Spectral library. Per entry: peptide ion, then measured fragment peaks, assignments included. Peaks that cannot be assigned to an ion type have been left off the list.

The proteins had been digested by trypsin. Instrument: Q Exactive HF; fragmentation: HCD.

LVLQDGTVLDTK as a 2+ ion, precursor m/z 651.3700
129.102 13 y1-H2O
130.086 9 y1-NH3
147.113 14 y1
185.165 100 a2
201.124 6 int(TV)
213.160 73 b2
229.118 9 int(LD)
240.135 4 int(GTV-H2O)
242.150 22 int(LQ)
244.093 5 int(QD)
248.160 37 y2
256.093 3 int(DGT-H2O)
258.145 13 int(GTV)
274.104 4 int(DGT)
326.244 8 b3
328.185 4 int(VLD)
345.177 5 y3-H2O
357.175 7 int(LQD)
363.187 23 y3
373.173 6 int(DGTV)
476.272 23 y4
479.745 7 y9-H2O++
575.338 13 y5
676.383 3 y6
733.409 33 y7
830.431 8 y8-H2O
848.435 64 y8
958.487 6 y9-H2O
959.473 40 y9-NH3
976.490 22 y9
1089.578 45 y10
Confidence in the match: 99%

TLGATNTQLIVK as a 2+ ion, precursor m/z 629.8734
129.066 3 int(GA)
129.102 5 y1-H2O
130.086 5 y1-NH3
143.118 4 int(LG-CO)
147.112 7 y1
171.113 3 int(LG)
187.144 100 a2
197.128 2 b2-H2O
215.139 17 b2
246.181 7 y2
272.160 14 b3
343.198 3 b4
344.159 2 int(NTQ)
359.265 3 y3
445.203 3 int(TNTQ)
456.279 2 int(TQLI)
457.242 3 int(NTQL)
472.350 6 y4
558.284 4 b6
600.411 4 y5
701.453 6 y6
815.504 6 y7
916.546 12 y8
987.587 4 y9
1026.603 4 y10-H2O
1044.603 43 y10
Confidence in the match: 99%